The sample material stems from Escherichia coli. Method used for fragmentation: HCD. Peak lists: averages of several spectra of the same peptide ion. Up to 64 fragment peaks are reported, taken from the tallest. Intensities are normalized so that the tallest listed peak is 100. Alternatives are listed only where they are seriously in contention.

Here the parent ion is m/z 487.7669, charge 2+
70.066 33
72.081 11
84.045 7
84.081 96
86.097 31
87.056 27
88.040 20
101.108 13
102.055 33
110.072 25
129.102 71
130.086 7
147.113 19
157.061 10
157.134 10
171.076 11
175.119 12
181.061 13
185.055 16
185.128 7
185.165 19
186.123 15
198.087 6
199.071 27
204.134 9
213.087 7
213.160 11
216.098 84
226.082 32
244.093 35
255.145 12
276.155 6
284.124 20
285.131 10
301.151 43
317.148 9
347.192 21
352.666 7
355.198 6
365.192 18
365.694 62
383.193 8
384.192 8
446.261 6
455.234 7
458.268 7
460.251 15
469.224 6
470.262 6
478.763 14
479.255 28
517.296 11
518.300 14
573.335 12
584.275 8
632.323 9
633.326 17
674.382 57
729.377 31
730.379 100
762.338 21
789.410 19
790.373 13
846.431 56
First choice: KGN[Deamidated]TISTPR
Reliability: 99%
Modifications: deamidation on N3
Formula: C40H71N13O15
Explained intensity: 34%
Cleavages seen: 6 of 8
Organism: Escherichia coli
Order taken from the database: S6-P8
Peaks accounted for:
imm(P): 70.066
imm(K-17): 84.081
imm(L/I): 86.097
a1: 101.108
y1: 175.119
b2: 186.123
y2-17: 255.145
b3-17: 284.124
b3: 301.151
y4: 460.251
precursor-18^2+: 478.763
precursor-17^2+: 479.255
y5: 573.335
y6: 674.382
y7: 789.410
y8: 846.431